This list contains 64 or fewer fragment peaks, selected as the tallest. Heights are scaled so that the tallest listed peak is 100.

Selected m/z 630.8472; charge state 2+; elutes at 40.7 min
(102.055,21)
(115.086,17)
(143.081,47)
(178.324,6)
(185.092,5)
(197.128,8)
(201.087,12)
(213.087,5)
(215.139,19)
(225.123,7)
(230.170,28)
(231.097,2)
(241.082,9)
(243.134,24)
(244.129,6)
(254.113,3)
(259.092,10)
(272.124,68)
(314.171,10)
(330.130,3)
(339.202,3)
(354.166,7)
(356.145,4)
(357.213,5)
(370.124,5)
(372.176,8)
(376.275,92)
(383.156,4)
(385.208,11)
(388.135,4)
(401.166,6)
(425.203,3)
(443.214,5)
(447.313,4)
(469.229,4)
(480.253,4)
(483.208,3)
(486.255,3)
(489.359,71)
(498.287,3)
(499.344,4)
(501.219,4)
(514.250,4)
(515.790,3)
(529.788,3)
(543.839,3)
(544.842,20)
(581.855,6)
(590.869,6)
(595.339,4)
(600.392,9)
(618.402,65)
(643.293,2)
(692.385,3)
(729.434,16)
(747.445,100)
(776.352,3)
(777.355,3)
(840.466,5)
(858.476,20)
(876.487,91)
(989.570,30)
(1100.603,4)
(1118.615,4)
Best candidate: AAELEEELK[+229.1629]
Posterior probability: 99%
Cleavages seen: 7 of 8
Neutral mass: 1259.680 Da
Residues the ladder does not order: none
Annotated peaks: Imm-E 102.055, a2 115.086, b2 143.081, int AE 201.087, int EL-CO 215.139, int EL-H2O 225.123, intact tag 230.170, int EE-CO 231.097, int EE-H2O 241.082, int EL 243.134, a3 244.129, b3-H2O 254.113, int EE 259.092, b3 272.124, int AEL 314.171, int ELE-H2O 354.166, a4 357.213, int EEE-H2O 370.124, int ELE 372.176, y1 376.275, b4 385.208, int EEE 388.135, int AELE 443.214, a5 486.255, y2 489.359, int ELEE 501.219, b5 514.250, y3-H2O 600.392, y3 618.402, b6 643.293, y4-H2O 729.434, y4 747.445, y5-H2O 858.476, y5 876.487, y6 989.570, y7-H2O 1100.603, y7 1118.615

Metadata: Species: Mus musculus. The sample: strain: C57BL/6J; material: quadriceps muscle; extract: TiO2 phosphopeptide enrichment (acetyl-lysine flow-through); sex: female; mixed groups: young, aged, aged + Corylin, pooled reference. The protein sample was treated with trypsin for digestion. Instrument | Orbitrap Fusion Lumos.